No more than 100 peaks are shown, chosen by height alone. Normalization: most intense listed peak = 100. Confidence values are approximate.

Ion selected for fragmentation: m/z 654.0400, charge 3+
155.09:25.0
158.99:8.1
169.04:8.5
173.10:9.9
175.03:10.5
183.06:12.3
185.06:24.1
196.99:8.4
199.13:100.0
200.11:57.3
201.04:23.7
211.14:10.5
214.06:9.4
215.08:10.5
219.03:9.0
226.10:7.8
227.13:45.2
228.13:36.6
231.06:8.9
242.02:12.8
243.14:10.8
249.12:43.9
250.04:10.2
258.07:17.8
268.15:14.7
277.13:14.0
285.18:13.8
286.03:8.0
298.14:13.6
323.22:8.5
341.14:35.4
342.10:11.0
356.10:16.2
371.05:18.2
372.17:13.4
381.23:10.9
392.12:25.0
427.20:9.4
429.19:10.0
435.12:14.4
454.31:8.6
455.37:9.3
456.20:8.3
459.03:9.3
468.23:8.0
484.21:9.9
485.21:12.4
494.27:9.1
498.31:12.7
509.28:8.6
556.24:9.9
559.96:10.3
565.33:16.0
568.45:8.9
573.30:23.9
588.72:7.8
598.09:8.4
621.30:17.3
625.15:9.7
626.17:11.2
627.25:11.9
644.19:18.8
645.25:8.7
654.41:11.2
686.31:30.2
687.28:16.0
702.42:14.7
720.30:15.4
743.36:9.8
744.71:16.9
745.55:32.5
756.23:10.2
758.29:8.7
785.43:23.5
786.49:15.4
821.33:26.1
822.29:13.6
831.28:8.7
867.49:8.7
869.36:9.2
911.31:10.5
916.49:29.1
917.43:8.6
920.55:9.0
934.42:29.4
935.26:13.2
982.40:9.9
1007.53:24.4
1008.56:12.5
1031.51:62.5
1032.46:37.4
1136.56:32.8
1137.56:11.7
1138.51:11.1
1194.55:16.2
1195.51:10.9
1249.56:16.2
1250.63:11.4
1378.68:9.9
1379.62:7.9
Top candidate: IINIQEIESSMHALLLK[Label:13C(6)15N(2)], 0.99
Modified residues: a heavy SILAC label on K17
Monoisotopic mass: 1959.0954 Da
Measured neutral mass: 1959.098 Da
Annotated peaks: 155.09 [y1] | 199.13 [a2] | 227.13 [b2] | 268.15 [y2] | 341.14 [b3] | 381.23 [y3] | 454.31 [b4] | 468.23 [b8-H2O 2+] | 494.27 [y4] | 565.33 [y5] | 702.42 [y6] | 867.49 [y15 2+] | 920.55 [y8] | 1007.53 [y9] | 1008.56 [y9 13C] | 1136.56 [y10] | 1137.56 [y10 13C] | 1378.68 [y12] | 1379.62 [y12 13C]

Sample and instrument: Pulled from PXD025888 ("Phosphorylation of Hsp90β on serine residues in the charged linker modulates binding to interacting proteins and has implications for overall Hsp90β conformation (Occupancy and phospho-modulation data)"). Sample source (organism): Homo sapiens. Mass spectrometer: Orbitrap Fusion. MS2 resolution: low (0.5 m/z tolerance).